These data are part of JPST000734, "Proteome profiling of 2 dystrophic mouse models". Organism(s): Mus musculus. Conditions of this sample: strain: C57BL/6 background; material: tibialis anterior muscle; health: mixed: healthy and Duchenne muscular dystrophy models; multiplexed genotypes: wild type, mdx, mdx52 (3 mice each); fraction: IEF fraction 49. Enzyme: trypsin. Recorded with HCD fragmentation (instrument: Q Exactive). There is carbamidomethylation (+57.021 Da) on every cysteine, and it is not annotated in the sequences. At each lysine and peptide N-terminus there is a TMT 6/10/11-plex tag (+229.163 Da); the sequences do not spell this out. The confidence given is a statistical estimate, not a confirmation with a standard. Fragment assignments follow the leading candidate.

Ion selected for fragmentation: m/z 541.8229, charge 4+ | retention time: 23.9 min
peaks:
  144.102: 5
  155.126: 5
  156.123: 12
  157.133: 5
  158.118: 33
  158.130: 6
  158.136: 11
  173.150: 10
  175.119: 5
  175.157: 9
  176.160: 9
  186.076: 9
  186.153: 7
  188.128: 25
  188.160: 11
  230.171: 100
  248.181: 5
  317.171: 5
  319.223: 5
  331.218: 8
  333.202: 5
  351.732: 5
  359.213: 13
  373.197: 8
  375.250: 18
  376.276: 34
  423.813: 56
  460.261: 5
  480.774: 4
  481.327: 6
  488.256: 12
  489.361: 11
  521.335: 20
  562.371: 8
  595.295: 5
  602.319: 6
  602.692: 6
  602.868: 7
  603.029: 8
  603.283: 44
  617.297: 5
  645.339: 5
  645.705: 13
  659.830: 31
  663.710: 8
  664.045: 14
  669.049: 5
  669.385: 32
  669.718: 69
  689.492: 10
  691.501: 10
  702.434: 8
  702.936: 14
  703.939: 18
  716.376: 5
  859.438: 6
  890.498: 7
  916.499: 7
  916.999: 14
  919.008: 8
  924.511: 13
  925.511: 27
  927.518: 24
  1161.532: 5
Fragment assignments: 230.171 = cleaved tag; 423.813 = y3^2+; 603.283 = b3; 376.276 = y1; 659.830 = b8^2+; 521.335 = y8^3+; 359.213 = b1; 488.256 = b2; 489.361 = y2; 603.029 = y10^3+ iso1; 331.218 = a1; 602.868 = y7^2+; 602.692 = y10^3+; 481.327 = y4^2+; 602.319 = b7^2+; 460.261 = a2; 480.774 = b4^2+
Best match: EEN(deam)KGGEDKLK, firm
Modifications: deamidation on N3 | Monoisotopic mass: 2163.2558 Da | Mass error: +3.1 ppm | Bond coverage: 8 of 10 | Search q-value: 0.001 | Taxon: Mus musculus | Neutral mass: 2163.262 Da | Order taken from the database: G5-E7